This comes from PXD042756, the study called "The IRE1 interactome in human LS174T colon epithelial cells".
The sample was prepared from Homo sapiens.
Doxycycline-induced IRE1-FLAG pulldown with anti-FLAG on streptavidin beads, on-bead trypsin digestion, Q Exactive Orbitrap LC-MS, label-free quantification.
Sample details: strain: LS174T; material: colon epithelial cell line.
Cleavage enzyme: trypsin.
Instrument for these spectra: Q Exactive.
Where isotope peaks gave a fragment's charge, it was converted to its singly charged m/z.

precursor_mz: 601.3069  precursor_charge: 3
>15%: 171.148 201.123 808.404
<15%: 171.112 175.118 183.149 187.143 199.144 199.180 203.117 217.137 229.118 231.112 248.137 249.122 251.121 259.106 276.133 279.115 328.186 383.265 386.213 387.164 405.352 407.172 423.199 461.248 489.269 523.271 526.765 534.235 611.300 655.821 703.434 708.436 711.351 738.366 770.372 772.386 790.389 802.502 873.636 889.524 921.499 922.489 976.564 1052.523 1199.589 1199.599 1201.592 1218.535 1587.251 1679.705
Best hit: VVEFQFMLPTSHPNR, probability 0.99
Modified residues: none | Formula: C82H124N22O22S | Calculated monoisotopic mass: 1800.8981 Da | Precursor mass error: +0.4 ppm | Explained intensity: 77% | Backbone bonds with an ion: 10 of 14 | Protein match: Acetyl-CoA carboxylase 1 (ACACA, Q13085) | Residues: 1177-1191 | Protein's organism: Homo sapiens
Fragment annotation: [(175.118, "y1 +R"), (386.213, "y3 +PN"), (523.271, "y4 +H"), (711.351, "y6 +TS"), (808.404, "y7 +P"), (921.499, "y8 +L"), (461.248, "y8++"), (1052.523, "y9 +M"), (526.765, "y9++"), (1199.599, "y10 +F"), (199.144, "b2 +VV"), (328.186, "b3 +E"), (790.389, "y7-H2O"), (655.821, "y11-NH3++"), (171.148, "a2"), (201.123, "internal-VE-CO"), (229.118, "internal-VE"), (248.137, "internal-FQ-CO"), (251.121, "internal-FM-CO"), (276.133, "internal-FQ"), (279.115, "internal-FM"), (407.172, "internal-QFM"), (423.199, "internal-FQF")]